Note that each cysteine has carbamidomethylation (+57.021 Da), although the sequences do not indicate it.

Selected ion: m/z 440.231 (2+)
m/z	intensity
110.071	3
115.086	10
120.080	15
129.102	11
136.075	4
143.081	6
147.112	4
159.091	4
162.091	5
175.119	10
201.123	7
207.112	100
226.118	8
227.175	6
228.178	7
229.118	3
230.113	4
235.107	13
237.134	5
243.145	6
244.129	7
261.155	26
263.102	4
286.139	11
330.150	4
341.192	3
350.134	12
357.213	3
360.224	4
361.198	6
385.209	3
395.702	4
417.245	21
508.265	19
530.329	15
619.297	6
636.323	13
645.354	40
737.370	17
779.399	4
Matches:
1. SFDIGVNK [firm]
Mods: none
Formula: C39H62N10O13
Protein: Glycerophosphocholine cholinephosphodiesterase ENPP6 (ENPP6, Q6UWR7)
Residues: 102-109
Precursor neutral mass: 878.447 Da
Peaks accounted for: 120.080 [F immonium], 129.102 [y_1-H2O+], 147.112 [y_1+], 201.123 [internal DI-CO], 207.112 [a_2+], 229.118 [internal DI], 235.107 [b_2+], 243.145 [y_2-H2O+], 244.129 [y_2-NH3+], 261.155 [y_2+], 263.102 [internal FD], 286.139 [internal DIG], 350.134 [b_3+], 360.224 [y_3+], 385.209 [internal DIGV], 417.245 [y_4+], 530.329 [y_5+], 645.354 [y_6+]

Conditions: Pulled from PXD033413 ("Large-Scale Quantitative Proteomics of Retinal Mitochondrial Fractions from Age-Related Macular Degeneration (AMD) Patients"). Species of origin: Homo sapiens. Experimental condition: material: retinal pigment epithelium, organelle-enriched fraction; clinical group: early AMD (Minnesota Grading System stage 2). The enzyme used for digestion was trypsin. Spectrometer: Orbitrap Fusion Lumos.